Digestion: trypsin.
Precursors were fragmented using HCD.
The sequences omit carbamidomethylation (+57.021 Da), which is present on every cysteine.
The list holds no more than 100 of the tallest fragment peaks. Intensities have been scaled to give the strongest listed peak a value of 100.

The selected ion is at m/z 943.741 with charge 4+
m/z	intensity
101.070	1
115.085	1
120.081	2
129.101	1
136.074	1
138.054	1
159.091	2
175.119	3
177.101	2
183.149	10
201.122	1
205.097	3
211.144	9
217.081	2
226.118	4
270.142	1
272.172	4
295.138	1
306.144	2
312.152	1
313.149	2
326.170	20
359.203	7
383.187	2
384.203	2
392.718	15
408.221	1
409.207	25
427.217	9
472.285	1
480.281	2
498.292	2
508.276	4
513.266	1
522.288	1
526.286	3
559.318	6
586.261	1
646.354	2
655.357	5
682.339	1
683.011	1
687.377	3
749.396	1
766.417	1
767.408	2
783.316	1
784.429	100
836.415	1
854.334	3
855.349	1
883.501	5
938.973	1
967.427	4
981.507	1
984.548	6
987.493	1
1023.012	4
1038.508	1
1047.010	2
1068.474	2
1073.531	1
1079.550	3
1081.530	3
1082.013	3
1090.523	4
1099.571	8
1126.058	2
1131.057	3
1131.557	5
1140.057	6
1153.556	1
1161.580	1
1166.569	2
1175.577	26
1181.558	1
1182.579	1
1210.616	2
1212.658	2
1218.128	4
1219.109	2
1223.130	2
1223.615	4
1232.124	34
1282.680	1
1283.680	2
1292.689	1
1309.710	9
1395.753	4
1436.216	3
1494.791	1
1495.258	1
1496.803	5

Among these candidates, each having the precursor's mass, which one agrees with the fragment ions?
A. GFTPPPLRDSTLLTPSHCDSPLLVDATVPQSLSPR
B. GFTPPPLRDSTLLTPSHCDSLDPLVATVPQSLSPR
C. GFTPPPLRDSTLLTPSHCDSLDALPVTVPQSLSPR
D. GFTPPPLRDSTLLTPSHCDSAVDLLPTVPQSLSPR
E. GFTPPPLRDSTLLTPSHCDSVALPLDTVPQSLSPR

E.

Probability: 0.99
Assigned peaks: 175.119: y1 +R | 272.172: y2 +P | 359.203: y3 +S | 472.285: y4 +L | 559.318: y5 +S | 687.377: y6 +Q | 784.429: y7 +P | 392.718: y7++ | 883.501: y8 +V | 984.548: y9 +T | 1099.571: y10 +D | 1212.658: y11 +L | 1309.710: y12 +P | 655.357: y12++ | 205.097: b2 +GF | 306.144: b3 +T | 981.507: b9 | 1282.680: b12 +STL | 1395.753: b13 +L | 1496.803: b14 +T | 1047.010: b19++ | 1090.523: b20++ +S | 1140.057: b21++ +V | 1175.577: b22++ +A | 1232.124: b23++ +L | 766.417: y7-H2O | 767.408: y7-NH3 | 384.203: y7-NH3++ | 1292.689: y12-NH3 | 646.354: y12-H2O++ | 1082.013: b20-NH3++ | 1131.057: b21-H2O++ | 1166.569: b22-H2O++ | 1223.615: b23-NH3++ | 1436.216: b27-H2O++ | 177.101: a2 | 183.149: int PL-CO | 201.122: int TV | 211.144: int PL | 217.081: int DT | 226.118: int PQ | 295.138: int PQS-H2O | 313.149: int PQS | 326.170: int PLD | 427.217: int PLDT | 513.266: int PQSLS | 526.286: int PLDTV | 101.070: imm(Q) | 120.081: imm(F) | 1131.557: b21-H2O++ isotope | 1283.680: b12 isotope